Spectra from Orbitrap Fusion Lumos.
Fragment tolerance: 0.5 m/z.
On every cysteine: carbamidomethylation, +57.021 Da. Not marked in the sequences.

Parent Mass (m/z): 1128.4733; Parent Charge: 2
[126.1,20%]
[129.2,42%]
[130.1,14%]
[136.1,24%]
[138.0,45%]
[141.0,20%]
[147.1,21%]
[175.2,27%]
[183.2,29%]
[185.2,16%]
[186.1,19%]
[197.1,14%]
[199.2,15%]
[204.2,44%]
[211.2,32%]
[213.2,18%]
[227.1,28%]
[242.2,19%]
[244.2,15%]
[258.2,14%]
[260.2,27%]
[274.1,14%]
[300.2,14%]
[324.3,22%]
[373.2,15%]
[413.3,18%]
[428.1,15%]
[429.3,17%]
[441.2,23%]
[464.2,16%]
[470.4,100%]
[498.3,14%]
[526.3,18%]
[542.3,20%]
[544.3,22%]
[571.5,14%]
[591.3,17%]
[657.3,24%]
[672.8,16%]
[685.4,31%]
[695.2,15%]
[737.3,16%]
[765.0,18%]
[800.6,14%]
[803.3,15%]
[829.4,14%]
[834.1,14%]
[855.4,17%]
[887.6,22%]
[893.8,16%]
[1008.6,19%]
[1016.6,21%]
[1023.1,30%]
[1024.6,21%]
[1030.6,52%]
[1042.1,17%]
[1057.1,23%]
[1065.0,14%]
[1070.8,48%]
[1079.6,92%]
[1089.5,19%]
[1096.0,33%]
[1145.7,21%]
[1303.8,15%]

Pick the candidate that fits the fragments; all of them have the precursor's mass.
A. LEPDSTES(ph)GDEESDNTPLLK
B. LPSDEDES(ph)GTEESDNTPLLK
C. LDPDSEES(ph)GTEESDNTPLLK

B
The b and y ion matches total 11 for A, 16 for B and 13 for C.

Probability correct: 0.90
Also possible: LPSDEDESGT(ph)EESDNTPLLK (confidence 0.05)
Peak annotations (best match): 129.2: y1-18, 147.1: y1, 183.2: a2, 211.2: b2, 242.2: y2-18, 260.2: y2, 373.2: y3, 413.3: b4, 470.4: y4, 542.3: b5, 571.5: y5, 657.3: b6, 685.4: y6, 800.6: y7, 855.4: b8-98, 887.6: y8, 1016.6: y9, 1079.6: prec-98^2, 1145.7: y10